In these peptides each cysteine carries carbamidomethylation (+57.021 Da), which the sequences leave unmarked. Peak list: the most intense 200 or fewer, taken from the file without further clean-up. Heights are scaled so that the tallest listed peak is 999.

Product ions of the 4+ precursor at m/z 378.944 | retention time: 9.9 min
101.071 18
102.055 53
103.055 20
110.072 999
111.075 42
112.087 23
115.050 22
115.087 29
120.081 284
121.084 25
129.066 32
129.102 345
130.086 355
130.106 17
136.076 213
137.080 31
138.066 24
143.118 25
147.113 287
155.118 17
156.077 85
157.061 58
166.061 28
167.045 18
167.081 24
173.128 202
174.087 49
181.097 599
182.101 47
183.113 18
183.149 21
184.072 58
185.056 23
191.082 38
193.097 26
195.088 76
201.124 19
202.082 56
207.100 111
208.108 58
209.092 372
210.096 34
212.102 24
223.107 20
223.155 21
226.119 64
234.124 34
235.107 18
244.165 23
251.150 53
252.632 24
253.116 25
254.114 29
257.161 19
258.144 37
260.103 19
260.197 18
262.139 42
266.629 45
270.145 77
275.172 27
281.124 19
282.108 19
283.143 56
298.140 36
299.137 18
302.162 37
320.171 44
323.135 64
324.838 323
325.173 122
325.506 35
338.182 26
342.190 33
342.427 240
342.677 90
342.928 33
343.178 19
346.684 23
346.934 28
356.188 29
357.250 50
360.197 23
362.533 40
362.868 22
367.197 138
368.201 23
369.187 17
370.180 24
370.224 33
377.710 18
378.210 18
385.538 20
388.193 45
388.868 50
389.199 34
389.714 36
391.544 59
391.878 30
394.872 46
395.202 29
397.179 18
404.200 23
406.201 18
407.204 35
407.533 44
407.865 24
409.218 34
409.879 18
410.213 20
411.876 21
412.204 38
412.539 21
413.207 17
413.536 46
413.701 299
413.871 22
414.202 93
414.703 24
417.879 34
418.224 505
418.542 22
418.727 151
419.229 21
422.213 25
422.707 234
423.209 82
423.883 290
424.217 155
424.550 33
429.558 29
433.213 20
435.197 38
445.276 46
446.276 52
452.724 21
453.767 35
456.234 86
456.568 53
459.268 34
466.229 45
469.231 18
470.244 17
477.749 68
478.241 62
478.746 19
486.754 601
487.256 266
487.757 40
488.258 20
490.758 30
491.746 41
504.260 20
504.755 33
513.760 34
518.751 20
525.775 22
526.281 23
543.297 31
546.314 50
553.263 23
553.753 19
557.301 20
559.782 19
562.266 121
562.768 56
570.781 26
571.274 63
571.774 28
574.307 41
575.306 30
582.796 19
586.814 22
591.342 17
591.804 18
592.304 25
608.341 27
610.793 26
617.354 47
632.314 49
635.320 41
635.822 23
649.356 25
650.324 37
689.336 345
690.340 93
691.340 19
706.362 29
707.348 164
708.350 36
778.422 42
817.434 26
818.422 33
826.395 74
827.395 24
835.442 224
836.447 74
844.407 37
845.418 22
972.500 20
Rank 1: EPNSLHGGVRGFDK
Confidence: secure, 99%
Mods: none
Molecular formula: C65H101N21O21
Bonds covered: 10 of 13
Source protein: Galactose mutarotase (GALM, Q96C23)
Position in protein: 102-115
Measured neutral mass: 1511.747 Da
Stretches of unproven order: G8-R10, G11-F12
Peak assignments: 147.113 = y1, 262.139 = y2, 466.229 = y4, 778.422 = y7, 389.714 = y7 2+, 835.442 = y8, 418.224 = y8 2+, 972.500 = y9, 486.754 = y9 2+, 324.838 = y9 3+, 543.297 = y10 2+, 362.533 = y10 3+, 586.814 = y11 2+, 391.544 = y11 3+, 429.558 = y12 3+, 346.684 = y13 4+, 417.879 = b12 3+, 129.102 = y1-H2O, 130.086 = y1-NH3, 817.434 = y8-H2O, 818.422 = y8-NH3, 409.218 = y8-H2O 2+, 477.749 = y9-H2O 2+, 478.241 = y9-NH3 2+, 635.320 = y12-NH3 2+, 209.092 = b2-H2O, 323.135 = b3-H2O, 102.055 = a1, 115.050 = int GG, 173.128 = int SL-CO, 174.087 = int NS-CO, 183.113 = int SL-H2O, 184.072 = int NS-H2O, 195.088 = int HG, 201.124 = int SL, 202.082 = int NS, 212.102 = int PN, 223.155 = int LH-CO, 251.150 = int LH, 281.124 = int PNS-H2O, 299.137 = int PNS, 320.171 = int SLH-H2O, 338.182 = int SLH, 395.202 = int SLHG, 110.072 = immonium H, 112.087 = immonium R-NH3, 120.081 = immonium F, 111.075 = immonium H isotope, 121.084 = immonium F isotope, 130.106 = y1-H2O isotope, 210.096 = b2-H2O isotope, 325.173 = y9 3+ isotope, 325.506 = y9 3+ 2nd isotope, 346.934 = y13 4+ isotope, 362.868 = y10 3+ isotope, 391.878 = y11 3+ isotope, 418.727 = y8 2+ isotope, 419.229 = y8 2+ 2nd isotope, 478.746 = y9-NH3 2+ isotope, 487.256 = y9 2+ isotope, 487.757 = y9 2+ 2nd isotope, 488.258 = y9 2+ 3rd isotope, 635.822 = y12-NH3 2+ isotope, 836.447 = y8 isotope

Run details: Species sampled: Homo sapiens. Sample conditions: method: Q Exactive, LC-MS/MS. The peptides come from proteins digested with trypsin. Fragmentation was done with HCD.